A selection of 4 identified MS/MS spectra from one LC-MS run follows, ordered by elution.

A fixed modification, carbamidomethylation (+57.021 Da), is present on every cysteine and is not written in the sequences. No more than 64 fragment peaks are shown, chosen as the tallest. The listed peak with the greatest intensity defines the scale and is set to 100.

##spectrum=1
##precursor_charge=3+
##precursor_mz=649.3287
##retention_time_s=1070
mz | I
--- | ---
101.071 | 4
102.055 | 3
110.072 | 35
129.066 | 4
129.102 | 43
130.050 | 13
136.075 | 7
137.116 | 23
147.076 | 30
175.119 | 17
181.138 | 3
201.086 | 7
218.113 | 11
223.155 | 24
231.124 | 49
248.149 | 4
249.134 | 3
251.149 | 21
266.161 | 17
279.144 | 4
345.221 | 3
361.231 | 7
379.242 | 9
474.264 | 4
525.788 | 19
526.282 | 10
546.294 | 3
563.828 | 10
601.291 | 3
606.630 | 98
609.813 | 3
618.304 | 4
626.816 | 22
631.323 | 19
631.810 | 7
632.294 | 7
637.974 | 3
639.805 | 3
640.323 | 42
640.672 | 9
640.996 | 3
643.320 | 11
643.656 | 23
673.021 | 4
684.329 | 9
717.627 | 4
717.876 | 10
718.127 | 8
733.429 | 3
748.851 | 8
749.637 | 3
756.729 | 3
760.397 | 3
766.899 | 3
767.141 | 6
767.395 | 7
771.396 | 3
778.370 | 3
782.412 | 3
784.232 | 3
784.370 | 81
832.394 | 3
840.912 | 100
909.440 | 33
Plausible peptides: {"KHIAEDSDRKYEEVAR": "almost certain"}
Mods: none; Theoretical neutral mass: 1944.9654 Da; Precursor mass error: -0.6 ppm; Protein's organism: Homo sapiens
What each peak is: 175.119 (y1) | 345.221 (y3) | 474.264 (y4) | 525.788 (y8(2+)) | 626.816 (y10(2+)) | 684.329 (y11(2+)) | 748.851 (y12(2+)) | 784.370 (y13(2+)) | 840.912 (y14(2+)) | 909.440 (y15(2+)) | 606.630 (y15(3+)) | 266.161 (b2) | 379.242 (b3) | 618.304 (y10-NH3(2+)) | 832.394 (y14-NH3(2+)) | 248.149 (b2-H2O) | 249.134 (b2-NH3) | 361.231 (b3-H2O) | 643.320 (parent-H2O(3+)) | 643.656 (parent-NH3(3+)) | 201.086 (int. AE) | 223.155 (int. HI-CO) | 251.149 (int. HI) | 102.055 (immonium E) | 110.072 (immonium H) | 136.075 (immonium Y)

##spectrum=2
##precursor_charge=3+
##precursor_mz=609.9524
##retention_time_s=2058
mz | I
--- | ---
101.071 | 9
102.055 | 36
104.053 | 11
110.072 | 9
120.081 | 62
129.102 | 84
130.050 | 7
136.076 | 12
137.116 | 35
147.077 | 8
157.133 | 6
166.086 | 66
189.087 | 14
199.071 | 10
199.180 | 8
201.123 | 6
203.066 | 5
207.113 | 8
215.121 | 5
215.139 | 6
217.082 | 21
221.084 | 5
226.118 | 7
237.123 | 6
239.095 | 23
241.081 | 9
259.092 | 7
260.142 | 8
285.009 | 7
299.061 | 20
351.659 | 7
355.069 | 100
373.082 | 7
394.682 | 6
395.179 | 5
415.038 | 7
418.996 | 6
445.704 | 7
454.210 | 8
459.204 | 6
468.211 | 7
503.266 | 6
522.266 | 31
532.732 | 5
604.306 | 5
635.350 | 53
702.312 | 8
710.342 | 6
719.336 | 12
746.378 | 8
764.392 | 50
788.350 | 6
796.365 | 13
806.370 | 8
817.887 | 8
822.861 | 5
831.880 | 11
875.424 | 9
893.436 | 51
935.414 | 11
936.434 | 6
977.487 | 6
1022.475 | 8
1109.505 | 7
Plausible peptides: {"KMKDTDSEEEIREAF": "almost certain"}
Mods: none; Theoretical neutral mass: 1826.8356 Da; Precursor mass error: -0.1 ppm
What each peak is: 166.086 (y1) | 237.123 (y2) | 522.266 (y4) | 635.350 (y5) | 764.392 (y6) | 893.436 (y7) | 1022.475 (y8) | 1109.505 (y9) | 260.142 (b2) | 503.266 (b4) | 604.306 (b5) | 719.336 (b6) | 806.370 (b7) | 935.414 (b8) | 468.211 (b8(2+)) | 532.732 (b9(2+)) | 796.365 (b13(2+)) | 831.880 (b14(2+)) | 746.378 (y6-H2O) | 875.424 (y7-H2O) | 702.312 (b6-NH3) | 351.659 (b6-NH3(2+)) | 394.682 (b7-H2O(2+)) | 395.179 (b7-NH3(2+)) | 459.204 (b8-H2O(2+)) | 189.087 (int. DT-CO) | 199.071 (int. DT-H2O) | 203.066 (int. DS) | 217.082 (int. DT) | 241.081 (int. EE-H2O) | 259.092 (int. EE) | 102.055 (immonium E) | 104.053 (immonium M) | 120.081 (immonium F)

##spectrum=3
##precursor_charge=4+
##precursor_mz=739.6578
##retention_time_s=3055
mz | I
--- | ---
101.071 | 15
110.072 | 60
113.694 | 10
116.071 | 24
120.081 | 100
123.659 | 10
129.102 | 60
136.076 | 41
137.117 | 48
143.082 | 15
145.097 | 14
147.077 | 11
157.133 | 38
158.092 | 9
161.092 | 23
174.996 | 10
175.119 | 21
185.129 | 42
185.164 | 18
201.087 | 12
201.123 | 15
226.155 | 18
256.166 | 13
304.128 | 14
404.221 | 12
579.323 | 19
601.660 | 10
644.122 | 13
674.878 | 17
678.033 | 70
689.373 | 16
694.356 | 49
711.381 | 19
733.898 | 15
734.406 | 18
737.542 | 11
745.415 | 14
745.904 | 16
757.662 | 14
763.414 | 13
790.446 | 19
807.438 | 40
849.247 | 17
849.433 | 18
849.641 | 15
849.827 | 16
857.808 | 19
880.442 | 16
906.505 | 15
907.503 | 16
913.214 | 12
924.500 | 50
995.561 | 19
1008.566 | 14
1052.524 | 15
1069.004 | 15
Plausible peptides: {"LAAEPKAKDPFAHLPKSTFVLDEFKR": "highly likely"}
Mods: none; Theoretical neutral mass: 2954.6018 Da; Precursor mass error: +0.1 ppm; Protein's organism: Homo sapiens
What each peak is: 175.119 (y1) | 579.323 (y4) | 694.356 (y5) | 807.438 (y6) | 404.221 (y6(2+)) | 906.505 (y7) | 733.898 (y12(2+)) | 790.446 (y13(2+)) | 678.033 (y17(3+)) | 857.808 (y22(3+)) | 185.129 (b2) | 256.166 (b3) | 924.500 (b9) | 745.415 (b14(2+)) | 158.092 (y1-NH3) | 907.503 (b9-NH3) | 157.133 (a2) | 143.082 (int. AA) | 201.087 (int. AE) | 226.155 (int. PK) | 110.072 (immonium H) | 120.081 (immonium F) | 734.406 (y12(2+)+i)

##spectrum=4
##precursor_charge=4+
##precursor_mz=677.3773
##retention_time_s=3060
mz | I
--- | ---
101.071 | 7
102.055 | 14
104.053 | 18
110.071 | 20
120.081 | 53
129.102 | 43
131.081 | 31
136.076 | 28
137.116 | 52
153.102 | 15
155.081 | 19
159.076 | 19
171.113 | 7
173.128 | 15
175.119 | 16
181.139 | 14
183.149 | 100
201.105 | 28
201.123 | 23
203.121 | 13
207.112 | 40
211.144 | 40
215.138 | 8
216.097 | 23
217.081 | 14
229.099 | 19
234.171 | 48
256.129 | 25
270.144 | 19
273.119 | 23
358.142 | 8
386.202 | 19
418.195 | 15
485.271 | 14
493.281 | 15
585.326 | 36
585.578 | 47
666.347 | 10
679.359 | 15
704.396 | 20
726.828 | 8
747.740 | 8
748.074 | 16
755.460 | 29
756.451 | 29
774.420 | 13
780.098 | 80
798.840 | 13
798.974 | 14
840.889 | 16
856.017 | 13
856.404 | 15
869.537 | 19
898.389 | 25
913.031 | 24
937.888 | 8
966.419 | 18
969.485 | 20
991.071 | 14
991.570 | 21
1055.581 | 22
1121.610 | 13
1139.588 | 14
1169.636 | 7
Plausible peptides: {"SAPLPMEGVDISPKQDEGVLKVIKR": "highly likely"}
Mods: none; Theoretical neutral mass: 2705.4786 Da; Precursor mass error: +0.6 ppm; Protein's organism: Homo sapiens
What each peak is: 175.119 (y1) | 755.460 (y13(2+)) | 798.974 (y14(2+)) | 913.031 (y16(2+)) | 991.071 (y18(2+)) | 1055.581 (y19(2+)) | 747.740 (y20(3+)) | 1169.636 (y21(2+)) | 780.098 (y21(3+)) | 159.076 (b2) | 256.129 (b3) | 131.081 (a2) | 358.142 (int. PME) | 101.071 (immonium Q) | 102.055 (immonium E) | 104.053 (immonium M) | 748.074 (y20(3+)+i) | 991.570 (y18(2+)+i)

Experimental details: This sample is of Homo sapiens origin. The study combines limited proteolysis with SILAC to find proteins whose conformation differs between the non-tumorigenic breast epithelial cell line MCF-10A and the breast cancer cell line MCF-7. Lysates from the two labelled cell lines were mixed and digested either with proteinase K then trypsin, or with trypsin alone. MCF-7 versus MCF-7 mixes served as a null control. Recorded for this sample: material: cell lysate; method: SILAC, Q Exactive; silac pair: MCF-10A vs MCF-7. Fragmentation was carried out by HCD.